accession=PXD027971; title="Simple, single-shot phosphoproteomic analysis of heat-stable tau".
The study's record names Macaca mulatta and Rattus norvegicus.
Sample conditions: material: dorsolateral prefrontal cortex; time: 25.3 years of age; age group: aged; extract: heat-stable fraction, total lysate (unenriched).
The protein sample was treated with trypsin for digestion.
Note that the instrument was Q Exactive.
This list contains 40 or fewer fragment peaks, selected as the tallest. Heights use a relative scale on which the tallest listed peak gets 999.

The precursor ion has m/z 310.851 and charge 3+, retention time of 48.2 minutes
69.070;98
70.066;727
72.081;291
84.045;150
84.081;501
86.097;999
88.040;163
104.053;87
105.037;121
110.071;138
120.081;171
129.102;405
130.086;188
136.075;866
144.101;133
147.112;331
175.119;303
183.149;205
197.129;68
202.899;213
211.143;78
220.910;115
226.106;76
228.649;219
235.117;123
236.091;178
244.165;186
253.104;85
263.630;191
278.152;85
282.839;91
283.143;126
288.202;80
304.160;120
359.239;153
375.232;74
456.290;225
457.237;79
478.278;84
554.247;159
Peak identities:
70.066,Imm-P
84.045,Imm-E-H2O
84.081,Imm-K-NH3
86.097,Imm-L/I
110.071,Imm-H
129.102,y1-H2O
130.086,y1-NH3
147.112,y1
183.149,a2
211.143,b2
244.165,y2
304.160,y5^2+
478.278,y4
Leading candidate: IPIEPHPK, secure
Mods: none | Cleavages seen: 5 of 7 | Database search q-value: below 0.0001 | Stretches of unproven order: I1-P2, P5-H6